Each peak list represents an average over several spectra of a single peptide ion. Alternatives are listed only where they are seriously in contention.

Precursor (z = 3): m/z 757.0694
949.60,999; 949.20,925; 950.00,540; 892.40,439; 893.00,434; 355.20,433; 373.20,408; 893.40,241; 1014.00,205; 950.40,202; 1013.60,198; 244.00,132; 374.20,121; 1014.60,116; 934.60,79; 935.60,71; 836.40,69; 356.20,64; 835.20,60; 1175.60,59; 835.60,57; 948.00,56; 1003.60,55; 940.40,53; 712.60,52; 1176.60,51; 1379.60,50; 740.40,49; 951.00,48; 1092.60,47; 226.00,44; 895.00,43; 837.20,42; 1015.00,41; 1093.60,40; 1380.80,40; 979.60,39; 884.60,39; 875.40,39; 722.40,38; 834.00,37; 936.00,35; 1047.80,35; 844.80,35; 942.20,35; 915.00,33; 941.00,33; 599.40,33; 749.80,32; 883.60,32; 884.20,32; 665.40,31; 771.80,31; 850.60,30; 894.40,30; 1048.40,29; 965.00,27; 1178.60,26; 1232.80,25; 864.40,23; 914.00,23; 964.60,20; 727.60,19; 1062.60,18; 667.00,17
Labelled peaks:
- 949.20: b17^2
- 892.40: b16^2
- 355.20: y3-H2O
- 373.20: y3
- 1014.00: b18^2
- 244.00: y2 or y4^2
- 374.20: y3 isotope
- 934.60: b9
- 1175.60: b11
- 1176.60: b11 isotope
- 1379.60: b13
- 722.40: b7
- 599.40: y5
- 665.40: b6
- 1232.80: b12
Peptide call: YAALMDGLVLQGFYQLLEPK
Confidence: strong
Mods: none
Cleavages seen: 10 of 19
Order not fixed by the main ion series: Y1-D6, L8-V9, L10-Q11, Y14-Q15, P19-K20

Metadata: Sampled organism(s): Danio rerio. Fragmentation mode: CID. MS2 resolution: low (0.5 m/z tolerance).